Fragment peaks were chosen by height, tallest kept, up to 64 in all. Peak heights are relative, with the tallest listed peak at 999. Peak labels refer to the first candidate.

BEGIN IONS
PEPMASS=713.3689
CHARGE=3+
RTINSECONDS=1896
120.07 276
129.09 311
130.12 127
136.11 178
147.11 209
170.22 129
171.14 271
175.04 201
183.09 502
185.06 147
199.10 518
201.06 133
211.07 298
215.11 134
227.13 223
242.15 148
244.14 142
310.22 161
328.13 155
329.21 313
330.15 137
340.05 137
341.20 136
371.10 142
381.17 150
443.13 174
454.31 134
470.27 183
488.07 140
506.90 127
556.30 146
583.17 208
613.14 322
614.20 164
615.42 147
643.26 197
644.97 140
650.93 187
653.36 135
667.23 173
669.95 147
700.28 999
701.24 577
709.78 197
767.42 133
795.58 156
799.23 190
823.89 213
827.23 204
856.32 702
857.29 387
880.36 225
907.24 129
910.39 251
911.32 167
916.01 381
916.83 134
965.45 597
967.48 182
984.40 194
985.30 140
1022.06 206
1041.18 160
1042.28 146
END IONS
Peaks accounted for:
y1 +R	175.04
y3 +PG	329.21
y4 +N	443.13
y5 +L	556.30
y6 +S	643.26
y7 +G	700.28
y8 +V	799.23
y9 +G	856.32
y10 +Q	984.40
b2 +VV	199.10
b3 +E	328.13
b6 +PEI	667.23
b8 +NE	910.39
y10-NH3	967.48
a2	171.14
y7 isotope	701.24
y9 isotope	857.29
b8 isotope	911.32
y10 isotope	985.30
Plausible peptides:
1. VVEPEINEMLQGVGSLNPGR, 99%
Mods: none; Chemical formula: C91H152N26O31S; Calculated monoisotopic mass: 2137.0838 Da; Mass error: +0.5 ppm; Measured neutral mass: 2137.085 Da

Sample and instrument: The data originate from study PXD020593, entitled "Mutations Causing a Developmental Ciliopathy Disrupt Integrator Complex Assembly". Species listed for the study: Drosophila melanogaster and Homo sapiens. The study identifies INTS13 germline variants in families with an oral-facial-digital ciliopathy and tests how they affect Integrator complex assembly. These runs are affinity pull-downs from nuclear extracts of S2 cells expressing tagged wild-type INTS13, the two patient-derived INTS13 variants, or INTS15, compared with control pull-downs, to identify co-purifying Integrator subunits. Digested with trypsin. Note that the instrument was Orbitrap Fusion. Fragments were measured at unit resolution, so match them within 0.5 m/z.